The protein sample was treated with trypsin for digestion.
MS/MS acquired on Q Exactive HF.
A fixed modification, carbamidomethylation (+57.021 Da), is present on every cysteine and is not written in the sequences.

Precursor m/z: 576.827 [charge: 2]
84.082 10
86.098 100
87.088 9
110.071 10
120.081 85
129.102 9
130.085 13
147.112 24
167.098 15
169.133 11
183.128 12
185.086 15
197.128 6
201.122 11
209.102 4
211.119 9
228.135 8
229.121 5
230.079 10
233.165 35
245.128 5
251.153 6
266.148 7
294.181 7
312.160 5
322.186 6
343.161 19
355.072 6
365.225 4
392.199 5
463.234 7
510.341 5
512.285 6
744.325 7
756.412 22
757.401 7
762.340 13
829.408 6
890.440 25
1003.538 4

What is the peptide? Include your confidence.
IPSVPFFAFK, fairly confident

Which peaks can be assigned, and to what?
147.112 (y1), 294.181 (y2), 365.225 (y3), 512.285 (y4), 756.412 (y6), 129.102 (y1-H2O), 130.085 (y1-NH3), 169.133 (int. VP-CO), 197.128 (int. VP), 245.128 (int. PF), 392.199 (int. PFF), 463.234 (int. PFFA), 84.082 (imm K-NH3), 86.098 (imm L/I), 120.081 (imm F)

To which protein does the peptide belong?
Alpha-monoglucosyldiacylglycerol synthase (spr0982, Q8CWR6, Streptococcus pneumoniae), residues 56 to 65.

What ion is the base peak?
The ion imm L/I accounts for m/z 86.098: the immonium ion of leucine or isoleucine.